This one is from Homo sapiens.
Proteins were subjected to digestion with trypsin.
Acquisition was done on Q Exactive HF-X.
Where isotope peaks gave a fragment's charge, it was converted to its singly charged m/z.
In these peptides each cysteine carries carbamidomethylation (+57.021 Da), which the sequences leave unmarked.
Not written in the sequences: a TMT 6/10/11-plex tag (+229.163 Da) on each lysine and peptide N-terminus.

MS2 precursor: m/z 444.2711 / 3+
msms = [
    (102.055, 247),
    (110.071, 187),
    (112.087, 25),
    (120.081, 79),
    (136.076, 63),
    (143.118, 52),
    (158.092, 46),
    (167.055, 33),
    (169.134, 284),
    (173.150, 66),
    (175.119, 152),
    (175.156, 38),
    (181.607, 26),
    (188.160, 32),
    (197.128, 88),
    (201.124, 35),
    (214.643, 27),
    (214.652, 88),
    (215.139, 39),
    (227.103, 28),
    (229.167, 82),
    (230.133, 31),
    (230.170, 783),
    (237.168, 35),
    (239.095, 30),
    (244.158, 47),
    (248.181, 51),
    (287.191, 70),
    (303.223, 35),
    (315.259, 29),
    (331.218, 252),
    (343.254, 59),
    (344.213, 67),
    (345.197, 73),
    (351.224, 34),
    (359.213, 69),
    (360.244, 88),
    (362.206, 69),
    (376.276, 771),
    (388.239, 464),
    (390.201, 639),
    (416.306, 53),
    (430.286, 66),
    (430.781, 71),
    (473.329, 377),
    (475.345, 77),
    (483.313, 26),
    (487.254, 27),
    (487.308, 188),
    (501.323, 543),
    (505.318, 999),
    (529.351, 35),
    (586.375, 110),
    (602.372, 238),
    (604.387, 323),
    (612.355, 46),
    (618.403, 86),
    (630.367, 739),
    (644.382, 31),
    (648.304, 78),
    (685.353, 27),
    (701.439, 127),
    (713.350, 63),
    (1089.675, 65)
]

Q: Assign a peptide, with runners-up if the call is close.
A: GTLEPVEK
Confidence: 0.99

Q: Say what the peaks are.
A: 102.055 -> imm(E); 169.134 -> int. PV-CO; 197.128 -> int. PV; 215.139 -> int. TL; 227.103 -> int. EP; 230.170 -> tag ion; 244.158 -> y2-H2O^2+; 287.191 -> b1; 351.224 -> y4^2+; 360.244 -> a2; 376.276 -> y1; 388.239 -> b2; 473.329 -> a3; 483.313 -> b3-H2O; 487.308 -> y2-H2O; 501.323 -> b3; 505.318 -> y2; 586.375 -> y3-H2O; 602.372 -> a4; 604.387 -> y3; 612.355 -> b4-H2O; 630.367 -> b4; 701.439 -> y4